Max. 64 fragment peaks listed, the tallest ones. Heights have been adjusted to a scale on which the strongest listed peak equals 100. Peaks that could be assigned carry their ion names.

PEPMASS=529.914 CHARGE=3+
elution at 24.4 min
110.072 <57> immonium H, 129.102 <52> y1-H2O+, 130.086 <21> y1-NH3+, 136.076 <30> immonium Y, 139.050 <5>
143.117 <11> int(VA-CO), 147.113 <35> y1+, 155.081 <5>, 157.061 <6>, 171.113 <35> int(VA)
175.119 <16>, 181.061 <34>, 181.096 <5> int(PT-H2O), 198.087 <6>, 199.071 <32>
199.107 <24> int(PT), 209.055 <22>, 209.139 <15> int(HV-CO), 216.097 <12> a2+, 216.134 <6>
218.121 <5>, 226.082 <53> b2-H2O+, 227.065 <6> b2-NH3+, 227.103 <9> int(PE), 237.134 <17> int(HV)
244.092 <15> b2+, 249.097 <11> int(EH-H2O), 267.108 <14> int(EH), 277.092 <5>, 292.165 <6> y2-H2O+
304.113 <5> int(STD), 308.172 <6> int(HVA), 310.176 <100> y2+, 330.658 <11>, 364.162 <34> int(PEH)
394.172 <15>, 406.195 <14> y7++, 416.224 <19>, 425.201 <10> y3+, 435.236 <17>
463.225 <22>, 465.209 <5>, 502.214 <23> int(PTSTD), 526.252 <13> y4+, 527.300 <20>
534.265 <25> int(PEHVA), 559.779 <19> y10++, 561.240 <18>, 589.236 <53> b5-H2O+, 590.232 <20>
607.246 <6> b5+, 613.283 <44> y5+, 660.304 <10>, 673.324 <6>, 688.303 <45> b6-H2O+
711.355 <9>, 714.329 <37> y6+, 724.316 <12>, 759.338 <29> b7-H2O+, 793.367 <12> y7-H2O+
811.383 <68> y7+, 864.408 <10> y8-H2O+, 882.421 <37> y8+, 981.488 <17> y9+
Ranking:
1. ENPEHVAPTSTDYK [confident]
Modified residues: none
Chemical formula: C68H102N18O26
Bonds covered: 11 of 13
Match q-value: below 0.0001
From protein: Large ribosomal subunit protein uL18 C-terminal eukaryotes domain-containing protein (PANT1444_LOCUS8845, A0A7S0EHJ8)
Organism: Phaeocystis antarctica

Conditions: Derived from Phaeocystis antarctica. The digest was prepared with trypsin. The instrument was Q Exactive.